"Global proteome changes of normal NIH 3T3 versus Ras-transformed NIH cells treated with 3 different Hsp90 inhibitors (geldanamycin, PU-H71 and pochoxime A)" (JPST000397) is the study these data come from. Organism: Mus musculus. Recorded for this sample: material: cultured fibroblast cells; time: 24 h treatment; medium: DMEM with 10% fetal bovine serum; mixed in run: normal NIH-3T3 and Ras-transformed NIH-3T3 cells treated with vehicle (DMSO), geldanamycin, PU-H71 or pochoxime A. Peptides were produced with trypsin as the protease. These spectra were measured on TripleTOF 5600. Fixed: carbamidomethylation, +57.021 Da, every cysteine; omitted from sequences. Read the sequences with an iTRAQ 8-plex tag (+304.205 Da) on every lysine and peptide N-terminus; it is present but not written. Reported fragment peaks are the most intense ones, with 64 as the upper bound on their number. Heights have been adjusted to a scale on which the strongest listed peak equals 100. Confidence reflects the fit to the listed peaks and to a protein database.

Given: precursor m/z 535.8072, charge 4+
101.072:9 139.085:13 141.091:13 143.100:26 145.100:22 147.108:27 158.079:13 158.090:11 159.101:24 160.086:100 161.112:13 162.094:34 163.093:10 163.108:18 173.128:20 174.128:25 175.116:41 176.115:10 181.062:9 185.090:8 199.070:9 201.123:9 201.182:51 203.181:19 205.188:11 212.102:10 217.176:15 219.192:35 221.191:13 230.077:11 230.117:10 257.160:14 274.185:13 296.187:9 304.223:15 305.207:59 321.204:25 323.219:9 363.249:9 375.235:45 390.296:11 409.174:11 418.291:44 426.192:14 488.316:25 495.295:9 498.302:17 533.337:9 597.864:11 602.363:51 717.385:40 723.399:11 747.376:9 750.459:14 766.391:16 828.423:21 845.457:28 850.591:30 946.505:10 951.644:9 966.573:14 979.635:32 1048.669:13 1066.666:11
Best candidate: LKESQTQDNITVR
Chance of being right: 0.99
Calculated monoisotopic mass: 2139.2109 Da
Matched intensity: 33%
Backbone bonds with an ion: 11 of 12
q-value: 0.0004
Protein's organism: Mus musculus
Precursor neutral mass: 2139.200 Da
Identified fragments:
158.090  y1-NH3
175.116  y1
257.160  y2-NH3
274.185  y2
375.235  y3
390.296  a1
418.291  b1
488.316  y4
597.864  b5^2
602.363  y5
717.385  y6
828.423  y7-NH3
850.591  b2
946.505  y8
951.644  a3
979.635  b3
1048.669  b4-H2O
1066.666  b4